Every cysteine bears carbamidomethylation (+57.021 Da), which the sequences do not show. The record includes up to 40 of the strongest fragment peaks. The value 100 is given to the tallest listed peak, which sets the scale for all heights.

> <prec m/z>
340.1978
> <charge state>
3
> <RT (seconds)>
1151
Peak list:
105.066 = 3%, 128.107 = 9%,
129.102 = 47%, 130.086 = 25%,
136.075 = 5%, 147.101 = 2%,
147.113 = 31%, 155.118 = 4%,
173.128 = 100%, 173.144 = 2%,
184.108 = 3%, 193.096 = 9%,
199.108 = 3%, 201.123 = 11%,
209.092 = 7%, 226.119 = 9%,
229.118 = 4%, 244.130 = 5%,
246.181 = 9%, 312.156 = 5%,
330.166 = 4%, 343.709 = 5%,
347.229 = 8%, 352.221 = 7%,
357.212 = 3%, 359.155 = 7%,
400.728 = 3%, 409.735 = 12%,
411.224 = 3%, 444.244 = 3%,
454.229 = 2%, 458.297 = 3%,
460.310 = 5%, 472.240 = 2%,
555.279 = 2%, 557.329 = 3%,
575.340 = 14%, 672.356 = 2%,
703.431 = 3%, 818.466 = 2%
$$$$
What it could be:
  SIDKDLTVK	99%
Modifications: none
Bond coverage: 7 of 8
Neutral mass: 1017.572 Da
Residues the ladder does not order: S1-I2
Interpreted peaks: y1+ +K = 147.113; y2+ +V = 246.181; y3+ +T = 347.229; y4+ +L = 460.310; y5+ +D = 575.340; y6+ +K = 703.431; y6++ = 352.221; y7+ +D = 818.466; y7++ = 409.735; b2+ +SI = 201.123; b4+ +DK = 444.244; b6+ +DL = 672.356; y1-H2O+ = 129.102; y1-NH3+ = 130.086; y5-H2O+ = 557.329; y6-NH3++ = 343.709; y7-H2O++ = 400.728; a2+ = 173.128; internal-ID = 229.118; internal-DK = 244.130; internal-DLT-H2O = 312.156; internal-DLT = 330.166; internal-IDK = 357.212; internal-DKD = 359.155; internal-IDKD = 472.240

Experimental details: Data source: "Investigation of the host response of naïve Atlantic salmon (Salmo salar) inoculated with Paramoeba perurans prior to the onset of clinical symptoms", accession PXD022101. Species sampled: Salmo salar. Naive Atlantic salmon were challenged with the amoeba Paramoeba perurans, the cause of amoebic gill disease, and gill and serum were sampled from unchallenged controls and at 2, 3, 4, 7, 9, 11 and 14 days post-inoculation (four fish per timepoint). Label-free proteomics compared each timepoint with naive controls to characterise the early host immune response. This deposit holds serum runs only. Recorded for this sample: material: blood serum. The proteins had been digested by trypsin. Acquisition: HCD on Q Exactive.